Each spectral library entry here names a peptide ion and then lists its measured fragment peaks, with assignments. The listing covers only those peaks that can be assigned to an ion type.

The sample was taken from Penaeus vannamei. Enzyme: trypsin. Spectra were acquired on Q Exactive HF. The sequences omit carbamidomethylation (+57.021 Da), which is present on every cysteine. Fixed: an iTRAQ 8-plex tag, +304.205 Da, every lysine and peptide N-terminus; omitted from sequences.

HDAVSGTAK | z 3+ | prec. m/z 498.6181
279.149 <1.00> "b_2++";
314.668 <0.82> "b_3++";
451.313 <0.32> "y_1";
110.071 <0.22> "H immonium";
221.636 <0.17> "b_1++";
522.347 <0.17> "y_2";
767.449 <0.15> "y_5";
305.207 <0.14> "cleaved tag";
628.328 <0.14> "b_3";
557.288 <0.10> "b_2";
680.420 <0.10> "y_4";
364.202 <0.09> "b_4++";
398.714 <0.08> "b_5-H2O++";
442.268 <0.06> "b_1";
407.719 <0.05> "b_5++";
477.749 <0.05> "b_7-H2O++";
623.392 <0.04> "y_3";
375.219 <0.04> "y_5-H2O++";
436.228 <0.04> "b_6++"
P(correct): 0.99

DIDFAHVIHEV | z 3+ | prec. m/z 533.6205
110.071 <1.00> "H immonium";
502.259 <0.49> "b_6++";
648.347 <0.41> "b_3";
420.236 <0.40> "b_1";
866.453 <0.27> "b_5";
229.118 <0.23> "y_2-H2O";
551.793 <0.22> "b_7++";
102.055 <0.16> "E immonium";
384.186 <0.13> "y_3";
795.415 <0.11> "b_4";
350.218 <0.09> "int HVI";
608.335 <0.08> "b_8++";
251.149 <0.07> "int IH";
267.108 <0.07> "int HE";
497.272 <0.05> "y_4";
367.202 <0.05> "y_6++";
733.401 <0.05> "y_6";
308.171 <0.04> "int AHV";
479.258 <0.04> "y_4-H2O";
767.426 <0.04> "a_4";
380.191 <0.04> "int IHE";
1003.504 <0.04> "b_6";
596.344 <0.04> "y_5";
356.169 <0.03> "int FAH";
505.323 <0.03> "a_2";
223.154 <0.03> "int IH-CO";
838.458 <0.03> "a_5";
237.134 <0.03> "int HV";
209.140 <0.03> "int HV-CO";
487.278 <0.03> "int HVIH";
1102.581 <0.03> "b_7";
209.103 <0.03> "int AH";
455.239 <0.03> "int FAHV"
P(correct): 0.99